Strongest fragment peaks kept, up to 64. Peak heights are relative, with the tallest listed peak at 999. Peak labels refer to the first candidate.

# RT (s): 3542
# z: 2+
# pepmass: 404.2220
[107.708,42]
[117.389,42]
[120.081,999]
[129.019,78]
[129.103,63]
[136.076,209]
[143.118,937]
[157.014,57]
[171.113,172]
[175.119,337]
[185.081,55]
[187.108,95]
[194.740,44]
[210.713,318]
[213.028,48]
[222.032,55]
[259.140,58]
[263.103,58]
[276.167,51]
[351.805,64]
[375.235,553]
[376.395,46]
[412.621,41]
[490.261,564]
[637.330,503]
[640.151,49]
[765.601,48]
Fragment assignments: y1+ at 175.12; y2+ at 276.17; y3+ at 375.24; y4+ at 490.26; y5+ at 637.33; b2+ at 171.11; y2-NH3+ at 259.14; a2+ at 143.12; internal FD at 263.10; imm. F at 120.08
Leading candidate: GLFDVTR [99%]
Calculated monoisotopic mass: 806.4287 Da
Error: +1.0 ppm
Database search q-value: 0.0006
Protein match: Tripeptidyl-peptidase 1 (TPP1, O14773)
Protein positions: 514-520
Species: Homo sapiens

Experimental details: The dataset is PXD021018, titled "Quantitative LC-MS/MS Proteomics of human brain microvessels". The biological source of the sample is Homo sapiens. Label-free quantitative proteomics of microvessels isolated from human brain samples to measure drug-metabolizing enzymes, transporters and other proteins for use in physiologically based pharmacokinetic models. The samples are individual donor brains. Sample details: material: brain microvessels; extract: tryptic peptides (FASP). Protease for the digest: trypsin. Data were collected with HCD fragmentation on Q Exactive HF.